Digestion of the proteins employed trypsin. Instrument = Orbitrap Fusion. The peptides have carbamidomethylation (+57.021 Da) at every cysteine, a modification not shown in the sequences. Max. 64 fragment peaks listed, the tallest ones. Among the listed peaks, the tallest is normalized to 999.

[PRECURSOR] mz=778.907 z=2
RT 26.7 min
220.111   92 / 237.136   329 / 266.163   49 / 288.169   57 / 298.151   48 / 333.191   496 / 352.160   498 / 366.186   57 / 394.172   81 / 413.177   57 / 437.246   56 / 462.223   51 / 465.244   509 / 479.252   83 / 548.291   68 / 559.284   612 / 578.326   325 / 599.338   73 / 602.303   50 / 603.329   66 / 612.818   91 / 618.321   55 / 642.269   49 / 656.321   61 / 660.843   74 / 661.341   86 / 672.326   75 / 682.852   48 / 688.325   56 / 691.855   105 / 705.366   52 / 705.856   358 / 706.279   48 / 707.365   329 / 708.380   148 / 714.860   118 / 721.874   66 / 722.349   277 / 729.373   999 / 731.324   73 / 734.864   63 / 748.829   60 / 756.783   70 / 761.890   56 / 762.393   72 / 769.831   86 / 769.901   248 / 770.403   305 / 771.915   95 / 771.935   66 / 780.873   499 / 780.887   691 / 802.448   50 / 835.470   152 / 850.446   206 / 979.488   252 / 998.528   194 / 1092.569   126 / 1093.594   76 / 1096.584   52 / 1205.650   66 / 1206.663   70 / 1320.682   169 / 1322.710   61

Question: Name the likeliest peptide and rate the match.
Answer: VHDLLEKYPEWK (confidence 0.99)

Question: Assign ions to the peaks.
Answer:
237.14 → b2
333.19 → y2
352.16 → b3
413.18 → int. PEW
437.25 → a4
465.24 → b4
548.29 → b9^2
559.28 → y4
578.33 → b5
603.33 → y9^2
612.82 → b10^2
660.84 → y10^2
661.34 → y10^2 M+1
705.86 → b11^2
707.37 → b6
722.35 → y5
729.37 → y11^2
769.90 → p-18^2
770.40 → p-17^2
835.47 → b7
850.45 → y6
979.49 → y7
998.53 → b8
1092.57 → y8
1205.65 → y9
1206.66 → y9 M+1
1320.68 → y10

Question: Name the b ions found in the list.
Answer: b2, b3, b4, b5, b6, b7, b8, b9, b10 and b11.

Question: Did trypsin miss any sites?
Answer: 1 left uncut: after K7.

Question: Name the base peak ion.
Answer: The peak at m/z 729.373 is y11^2: the last 11 residues (HDLLEKYPEWK), charge 2+.